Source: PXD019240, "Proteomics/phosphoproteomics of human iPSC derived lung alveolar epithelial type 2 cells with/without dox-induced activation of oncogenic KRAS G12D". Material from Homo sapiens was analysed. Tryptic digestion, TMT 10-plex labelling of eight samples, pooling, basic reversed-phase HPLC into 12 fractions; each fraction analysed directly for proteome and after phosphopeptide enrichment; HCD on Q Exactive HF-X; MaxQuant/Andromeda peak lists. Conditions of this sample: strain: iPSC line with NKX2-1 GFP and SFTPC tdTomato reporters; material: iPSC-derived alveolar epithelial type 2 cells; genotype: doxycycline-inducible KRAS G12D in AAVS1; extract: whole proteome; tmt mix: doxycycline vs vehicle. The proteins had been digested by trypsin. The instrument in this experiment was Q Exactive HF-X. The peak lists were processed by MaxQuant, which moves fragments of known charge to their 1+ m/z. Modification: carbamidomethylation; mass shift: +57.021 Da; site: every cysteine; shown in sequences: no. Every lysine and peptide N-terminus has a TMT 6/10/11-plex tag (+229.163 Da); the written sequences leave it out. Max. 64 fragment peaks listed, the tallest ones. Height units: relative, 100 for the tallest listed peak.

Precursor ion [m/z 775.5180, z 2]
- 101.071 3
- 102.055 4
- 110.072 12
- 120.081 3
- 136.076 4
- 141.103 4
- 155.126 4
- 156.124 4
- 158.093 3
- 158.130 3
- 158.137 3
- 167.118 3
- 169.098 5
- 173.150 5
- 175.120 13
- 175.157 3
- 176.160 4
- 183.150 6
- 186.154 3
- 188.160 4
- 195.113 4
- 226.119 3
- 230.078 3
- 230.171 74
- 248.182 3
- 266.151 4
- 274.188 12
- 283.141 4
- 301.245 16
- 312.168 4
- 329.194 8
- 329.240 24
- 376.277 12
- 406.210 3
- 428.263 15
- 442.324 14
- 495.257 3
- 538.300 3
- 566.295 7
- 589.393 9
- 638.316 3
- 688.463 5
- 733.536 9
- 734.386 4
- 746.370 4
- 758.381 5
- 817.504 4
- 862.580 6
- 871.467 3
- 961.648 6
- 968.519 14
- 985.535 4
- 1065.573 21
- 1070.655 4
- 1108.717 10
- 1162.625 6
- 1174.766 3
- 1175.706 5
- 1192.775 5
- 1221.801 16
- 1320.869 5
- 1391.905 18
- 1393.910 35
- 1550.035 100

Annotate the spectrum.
[(376.277, "y1"), (733.536, "y2"), (862.580, "y3"), (961.648, "y4"), (1108.717, "y5"), (1221.801, "y6"), (329.240, "b1"), (442.324, "b2"), (589.393, "b3"), (688.463, "b4"), (817.504, "b5"), (1174.766, "b6"), (301.245, "a1"), (1550.035, "precursor"), (102.055, "immonium E"), (120.081, "immonium F"), (230.171, "whole tag")]

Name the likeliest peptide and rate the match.
VLFVEKK
Probability correct: 0.99

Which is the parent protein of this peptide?
Large ribosomal subunit protein bL33m (MRPL33, O75394), residues 54 to 60.